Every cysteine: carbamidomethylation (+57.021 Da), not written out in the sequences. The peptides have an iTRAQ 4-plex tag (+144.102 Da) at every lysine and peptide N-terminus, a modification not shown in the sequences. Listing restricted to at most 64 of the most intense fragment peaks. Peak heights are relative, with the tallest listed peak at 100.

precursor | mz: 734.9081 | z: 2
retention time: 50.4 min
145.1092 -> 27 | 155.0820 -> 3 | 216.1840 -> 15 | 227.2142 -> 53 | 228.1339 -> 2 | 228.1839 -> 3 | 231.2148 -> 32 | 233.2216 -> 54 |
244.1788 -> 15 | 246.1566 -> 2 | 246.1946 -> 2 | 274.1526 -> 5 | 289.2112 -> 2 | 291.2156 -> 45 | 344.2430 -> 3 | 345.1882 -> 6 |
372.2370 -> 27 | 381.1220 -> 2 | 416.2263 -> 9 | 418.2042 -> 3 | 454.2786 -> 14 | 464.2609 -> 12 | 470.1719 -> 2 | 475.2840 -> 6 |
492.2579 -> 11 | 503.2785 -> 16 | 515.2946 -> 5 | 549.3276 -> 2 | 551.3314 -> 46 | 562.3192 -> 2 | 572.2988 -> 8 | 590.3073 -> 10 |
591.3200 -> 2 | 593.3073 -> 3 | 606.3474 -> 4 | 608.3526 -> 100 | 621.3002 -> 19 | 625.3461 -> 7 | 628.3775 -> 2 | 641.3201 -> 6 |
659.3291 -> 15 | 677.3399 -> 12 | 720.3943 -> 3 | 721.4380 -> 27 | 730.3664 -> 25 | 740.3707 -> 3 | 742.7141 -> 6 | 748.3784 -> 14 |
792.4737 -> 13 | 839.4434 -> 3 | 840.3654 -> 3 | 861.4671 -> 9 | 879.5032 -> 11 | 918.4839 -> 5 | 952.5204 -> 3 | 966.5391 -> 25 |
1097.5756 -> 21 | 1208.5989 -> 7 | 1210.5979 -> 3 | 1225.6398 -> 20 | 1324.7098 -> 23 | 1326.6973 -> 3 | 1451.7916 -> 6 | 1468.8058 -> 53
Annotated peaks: 608.35 y4 | 1468.81 parent | 551.33 y3 | 291.22 y1 | 145.11 whole tag | 721.44 y5 | 372.24 b2 | 730.37 b6-H2O | 966.54 y8 | 1097.58 y9 | 1225.64 y10 | 503.28 b3 | 244.18 b1 | 659.33 b5-H2O | 216.18 a1 | 748.38 b6 | 454.28 y2 | 792.47 y6 | 677.34 b5 | 879.50 y7 | 590.31 b4 | 861.47 b7 | 572.30 b4-H2O | 475.28 a3 | 918.48 b8 | 155.08 internal GP | 344.24 a2 | 591.32 y4-NH3
Proposed sequence: VQMSSAIGPYK (99%)
PTMs: only the fixed ones; Calculated monoisotopic mass: 1467.7999 Da; Mass error: +1.2 ppm; Intensity explained: 65%; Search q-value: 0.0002; Residues the ladder does not order: none
Likely also present: AAEVLVDGGGYK [z=2] - 416.23 b3 | 515.29 b4 | 625.35 y5 | 628.38 b5 | 740.37 y6 | 839.44 y7 | 952.52 y8

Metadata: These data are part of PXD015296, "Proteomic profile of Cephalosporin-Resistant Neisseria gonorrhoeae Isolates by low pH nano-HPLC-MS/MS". The sample derives from Neisseria gonorrhoeae. Experimental condition: material: cells; medium: GC agar; time: 20 h growth; extract: whole-cell lysate, tryptic peptides; itraq channels: reference strain ATCC 49226 (114) and three cephalosporin-resistant clinical isolates (115, 116, 117). enzyme=trypsin. Spectrometer: Q Exactive.